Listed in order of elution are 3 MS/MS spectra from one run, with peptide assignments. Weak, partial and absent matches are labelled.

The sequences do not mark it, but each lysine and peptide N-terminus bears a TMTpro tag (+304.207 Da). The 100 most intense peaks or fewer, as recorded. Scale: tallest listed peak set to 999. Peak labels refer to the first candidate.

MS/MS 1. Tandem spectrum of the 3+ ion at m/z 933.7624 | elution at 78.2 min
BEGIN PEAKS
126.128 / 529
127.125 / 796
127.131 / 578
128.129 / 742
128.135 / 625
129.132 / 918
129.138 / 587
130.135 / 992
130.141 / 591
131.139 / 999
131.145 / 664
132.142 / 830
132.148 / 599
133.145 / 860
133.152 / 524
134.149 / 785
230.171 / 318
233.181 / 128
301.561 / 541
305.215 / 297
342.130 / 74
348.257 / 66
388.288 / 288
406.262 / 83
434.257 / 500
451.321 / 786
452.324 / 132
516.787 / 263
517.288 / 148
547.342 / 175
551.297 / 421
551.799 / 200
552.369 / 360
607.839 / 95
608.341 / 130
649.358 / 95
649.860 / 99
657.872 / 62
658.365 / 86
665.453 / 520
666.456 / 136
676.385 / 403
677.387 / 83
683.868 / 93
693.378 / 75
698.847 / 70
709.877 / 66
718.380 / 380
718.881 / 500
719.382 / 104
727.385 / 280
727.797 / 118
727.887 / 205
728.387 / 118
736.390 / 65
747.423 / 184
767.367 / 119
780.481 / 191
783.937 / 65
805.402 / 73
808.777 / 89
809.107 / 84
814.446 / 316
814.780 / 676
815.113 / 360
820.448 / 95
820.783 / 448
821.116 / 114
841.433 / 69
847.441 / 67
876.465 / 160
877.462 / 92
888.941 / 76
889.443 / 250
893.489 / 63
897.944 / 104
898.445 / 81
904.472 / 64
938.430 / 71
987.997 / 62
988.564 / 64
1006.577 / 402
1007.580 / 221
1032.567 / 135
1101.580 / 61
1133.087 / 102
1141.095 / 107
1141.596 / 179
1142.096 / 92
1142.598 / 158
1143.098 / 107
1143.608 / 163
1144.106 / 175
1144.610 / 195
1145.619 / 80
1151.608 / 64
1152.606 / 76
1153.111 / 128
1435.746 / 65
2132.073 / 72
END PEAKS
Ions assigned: y_1 (451.321); b_1 (434.257); b_2 (547.342); b_5 (876.465); b_6 (1032.567); b_6(2+) (516.787); b_7-H3PO4 (1101.580); b_7-H3PO4(2+) (551.297); a_1 (406.262); cleaved tag (305.215); tag reporter (126.128); tag reporter (127.125); tag reporter (127.131); tag reporter (128.129); tag reporter (128.135); tag reporter (129.132); tag reporter (129.138); tag reporter (130.135); tag reporter (130.141); tag reporter (131.139); tag reporter (131.145); tag reporter (132.142); tag reporter (132.148); tag reporter (133.145); tag reporter (133.152); tag reporter (134.149); y_1 iso1 (452.324); b_6(2+) iso1 (517.288); b_7-H3PO4(2+) iso1 (551.799); b_5 iso1 (877.462)
Likeliest peptide: EIDVDRS(ph)GTMNSY(ph)EMRK
Estimated confidence: 0.25

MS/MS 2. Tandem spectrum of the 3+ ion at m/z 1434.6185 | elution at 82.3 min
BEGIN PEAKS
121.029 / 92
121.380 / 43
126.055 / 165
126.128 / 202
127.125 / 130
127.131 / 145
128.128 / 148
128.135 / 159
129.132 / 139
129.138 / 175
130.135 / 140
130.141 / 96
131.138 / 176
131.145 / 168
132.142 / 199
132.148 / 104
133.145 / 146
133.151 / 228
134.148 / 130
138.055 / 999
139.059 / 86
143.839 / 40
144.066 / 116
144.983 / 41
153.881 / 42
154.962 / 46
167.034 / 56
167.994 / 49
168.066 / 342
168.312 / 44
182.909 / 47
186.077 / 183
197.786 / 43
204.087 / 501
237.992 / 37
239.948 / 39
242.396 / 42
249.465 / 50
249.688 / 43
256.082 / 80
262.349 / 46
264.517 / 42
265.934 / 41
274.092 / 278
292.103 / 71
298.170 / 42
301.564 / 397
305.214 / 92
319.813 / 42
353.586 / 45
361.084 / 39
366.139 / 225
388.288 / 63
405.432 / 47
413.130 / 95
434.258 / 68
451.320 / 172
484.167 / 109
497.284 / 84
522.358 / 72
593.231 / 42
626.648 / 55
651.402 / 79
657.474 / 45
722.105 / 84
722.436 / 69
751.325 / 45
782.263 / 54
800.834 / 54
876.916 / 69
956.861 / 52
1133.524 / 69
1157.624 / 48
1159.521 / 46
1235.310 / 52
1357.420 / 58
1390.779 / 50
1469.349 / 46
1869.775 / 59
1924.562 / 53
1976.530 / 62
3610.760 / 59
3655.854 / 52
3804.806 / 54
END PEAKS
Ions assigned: -
Likeliest peptide: unidentified

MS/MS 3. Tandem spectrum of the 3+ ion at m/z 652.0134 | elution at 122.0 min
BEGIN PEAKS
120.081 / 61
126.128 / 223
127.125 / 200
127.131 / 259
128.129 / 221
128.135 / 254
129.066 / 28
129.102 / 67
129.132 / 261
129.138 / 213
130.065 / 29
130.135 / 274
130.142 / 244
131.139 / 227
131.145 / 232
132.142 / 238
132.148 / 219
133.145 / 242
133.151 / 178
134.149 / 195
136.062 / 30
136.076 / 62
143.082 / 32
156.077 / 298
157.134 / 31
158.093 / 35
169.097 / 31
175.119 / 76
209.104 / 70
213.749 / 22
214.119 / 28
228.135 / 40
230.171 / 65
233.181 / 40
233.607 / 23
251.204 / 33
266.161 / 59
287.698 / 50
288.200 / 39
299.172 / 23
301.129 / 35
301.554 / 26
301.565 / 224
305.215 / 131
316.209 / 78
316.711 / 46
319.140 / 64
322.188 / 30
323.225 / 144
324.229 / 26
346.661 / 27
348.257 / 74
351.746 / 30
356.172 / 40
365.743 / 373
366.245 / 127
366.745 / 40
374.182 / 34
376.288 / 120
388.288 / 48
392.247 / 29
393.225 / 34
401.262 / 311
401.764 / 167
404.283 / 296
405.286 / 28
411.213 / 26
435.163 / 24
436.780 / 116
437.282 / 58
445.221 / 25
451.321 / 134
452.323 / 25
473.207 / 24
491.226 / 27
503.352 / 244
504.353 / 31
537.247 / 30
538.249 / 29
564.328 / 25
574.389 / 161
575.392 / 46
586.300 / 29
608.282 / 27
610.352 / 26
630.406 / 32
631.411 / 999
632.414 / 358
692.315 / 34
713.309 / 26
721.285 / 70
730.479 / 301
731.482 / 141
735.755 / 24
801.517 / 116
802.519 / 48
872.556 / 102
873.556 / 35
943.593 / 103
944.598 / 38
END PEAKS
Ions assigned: -
Likeliest peptide: not identified

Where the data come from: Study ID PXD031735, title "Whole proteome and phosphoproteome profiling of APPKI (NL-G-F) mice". The sample was taken from Mus musculus. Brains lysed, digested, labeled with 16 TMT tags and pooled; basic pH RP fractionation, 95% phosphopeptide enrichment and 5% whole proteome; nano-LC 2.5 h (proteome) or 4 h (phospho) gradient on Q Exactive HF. Enzymatic digestion was performed using trypsin. Fragmentation by HCD; spectra measured on Q Exactive HF.